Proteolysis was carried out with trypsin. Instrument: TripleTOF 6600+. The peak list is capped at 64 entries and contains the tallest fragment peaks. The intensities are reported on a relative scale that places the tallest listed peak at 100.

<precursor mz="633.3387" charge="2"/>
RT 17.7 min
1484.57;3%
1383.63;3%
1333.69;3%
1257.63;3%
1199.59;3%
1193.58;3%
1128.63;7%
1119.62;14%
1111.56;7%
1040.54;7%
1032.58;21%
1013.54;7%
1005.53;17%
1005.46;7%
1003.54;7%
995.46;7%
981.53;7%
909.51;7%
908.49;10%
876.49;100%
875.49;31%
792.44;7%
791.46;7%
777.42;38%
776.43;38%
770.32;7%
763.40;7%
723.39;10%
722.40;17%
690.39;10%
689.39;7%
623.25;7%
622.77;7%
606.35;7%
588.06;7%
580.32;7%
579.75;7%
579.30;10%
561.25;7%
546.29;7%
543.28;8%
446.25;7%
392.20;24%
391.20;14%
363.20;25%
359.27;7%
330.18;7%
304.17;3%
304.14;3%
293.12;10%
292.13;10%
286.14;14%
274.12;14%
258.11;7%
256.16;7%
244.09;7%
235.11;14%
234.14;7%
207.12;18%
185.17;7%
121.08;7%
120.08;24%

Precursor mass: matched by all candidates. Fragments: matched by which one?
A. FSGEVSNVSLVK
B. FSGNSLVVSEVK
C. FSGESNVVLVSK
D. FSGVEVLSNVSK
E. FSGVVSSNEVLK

Option: E; peptide: FSGVVSSNEVLK.

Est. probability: 99%
Peak annotations: imm(F) 120.08 | a(2) 207.12 | b(2) 235.11 | b(3)-H2O 274.12 | b(3) 292.13 | y(3) 359.27 | a(4) 363.20 | b(4) 391.20 | y(6) 689.39 | y(7) 776.43 | y(8) 875.49